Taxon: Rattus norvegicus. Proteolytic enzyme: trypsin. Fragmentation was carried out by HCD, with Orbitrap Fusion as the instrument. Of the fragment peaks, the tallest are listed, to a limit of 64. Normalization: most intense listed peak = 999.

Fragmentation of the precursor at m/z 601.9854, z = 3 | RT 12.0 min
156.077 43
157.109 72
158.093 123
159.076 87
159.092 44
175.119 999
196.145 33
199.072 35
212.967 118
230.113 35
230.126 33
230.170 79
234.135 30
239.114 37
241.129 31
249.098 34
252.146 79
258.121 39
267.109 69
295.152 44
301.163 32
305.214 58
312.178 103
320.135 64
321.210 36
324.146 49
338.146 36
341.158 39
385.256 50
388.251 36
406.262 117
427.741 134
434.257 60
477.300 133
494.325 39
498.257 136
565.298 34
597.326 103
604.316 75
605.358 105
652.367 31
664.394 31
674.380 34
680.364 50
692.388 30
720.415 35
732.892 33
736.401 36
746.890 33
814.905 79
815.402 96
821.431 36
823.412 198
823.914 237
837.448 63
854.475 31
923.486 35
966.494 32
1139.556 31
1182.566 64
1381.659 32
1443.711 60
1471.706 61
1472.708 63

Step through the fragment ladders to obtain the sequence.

The uncharged mass of the precursor at m/z 601.9854 (3+) is 1802.934 Da.

y series, C-terminal residue first, counted from water plus a proton (19.018):
y1 175.119: +156.101 = R
y2 312.178: +137.059 = H
y3 498.257: +186.079 = W
y4 597.326: +99.069 = V
y6 854.475: +257.149 = possibly R + T
From the end of the y ladder to the whole peptide (MH+): 949.47 = a stretch of undetermined residues

The b series goes from the N-terminus, and its starting value is a proton (1.007):
b1 406.262: +405.255 = T with the terminal +304.21
b2 477.300: +71.038 = A
b3 605.358: +128.058 = Q
b4 692.388: +87.030 = S
b5 821.431: +129.043 = E

From b 821.431, y 854.475 and the neutral mass: 129.04 = E

From these steps alone: [TMTpro]-TAQSEE<gap 257.149>VWHR.

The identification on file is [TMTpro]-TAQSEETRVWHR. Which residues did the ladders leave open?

257.149 = TR (calculated 257.149)
Calculated mass 1802.935 Da; observed 1802.934 Da.

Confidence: 0.99
Ion assignments: y1 +R 175.119; y2 +H 312.178; y3 +W 498.257; y4 +V 597.326; y6 +TR 854.475; y6(2+) 427.741; b1 +[TMTpro]-T 406.262; b2 +A 477.300; b3 +Q 605.358; b4 +S 692.388; b5 +E 821.431; b8(2+) +ETR 604.316; b10(2+) +VW 746.890; y1-H2O 157.109; y1-NH3 158.093; y2-NH3 295.152; y5-NH3 736.401; y6-NH3 837.448; y7-NH3 966.494; y9-NH3 1182.566; y11-NH3 1381.659; b4-H2O 674.380; a4 664.394; internal WH 324.146; immonium W 159.092; whole tag 305.214